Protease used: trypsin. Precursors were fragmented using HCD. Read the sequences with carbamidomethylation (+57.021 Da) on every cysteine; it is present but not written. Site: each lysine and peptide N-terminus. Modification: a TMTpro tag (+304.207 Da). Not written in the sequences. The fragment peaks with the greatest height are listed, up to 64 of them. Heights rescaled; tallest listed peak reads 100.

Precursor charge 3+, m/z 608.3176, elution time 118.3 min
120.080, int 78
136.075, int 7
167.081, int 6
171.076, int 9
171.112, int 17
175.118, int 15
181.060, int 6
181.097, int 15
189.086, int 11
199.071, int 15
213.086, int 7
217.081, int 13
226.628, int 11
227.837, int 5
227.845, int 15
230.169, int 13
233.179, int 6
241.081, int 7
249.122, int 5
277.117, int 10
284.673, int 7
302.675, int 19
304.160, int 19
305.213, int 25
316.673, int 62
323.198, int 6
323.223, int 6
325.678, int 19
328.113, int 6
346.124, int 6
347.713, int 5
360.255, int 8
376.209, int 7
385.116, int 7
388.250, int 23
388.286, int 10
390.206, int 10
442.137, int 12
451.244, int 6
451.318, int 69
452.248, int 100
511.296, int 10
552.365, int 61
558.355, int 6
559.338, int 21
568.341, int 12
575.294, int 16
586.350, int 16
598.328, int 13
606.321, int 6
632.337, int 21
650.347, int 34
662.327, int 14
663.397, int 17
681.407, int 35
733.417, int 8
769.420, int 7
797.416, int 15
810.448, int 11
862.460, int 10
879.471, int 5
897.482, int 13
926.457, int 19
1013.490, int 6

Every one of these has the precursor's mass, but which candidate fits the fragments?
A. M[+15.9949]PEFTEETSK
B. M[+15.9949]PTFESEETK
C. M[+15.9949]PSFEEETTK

B: M[+15.9949]PTFESEETK. Matched ions (b and y): 4 for A, 10 for B and 3 for C.

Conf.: 99%
Marked peaks: 451.318 y1, 552.365 y2, 681.407 y3, 810.448 y4, 897.482 y5, 452.248 b1, 650.347 b3, 797.416 b4, 926.457 b5, 1013.490 b6, 663.397 y3-H2O, 879.471 y5-H2O, 586.350 b3-CH4SO, 632.337 b3-H2O, 733.417 b4-CH4SO, 862.460 b5-CH4SO, 769.420 a4, 189.086 internal ES-CO, 199.071 internal ES-H2O, 217.081 internal ES, 249.122 internal TF, 277.117 internal FE, 328.113 internal ESE-H2O, 346.124 internal ESE, 120.080 imm(F), 305.213 intact tag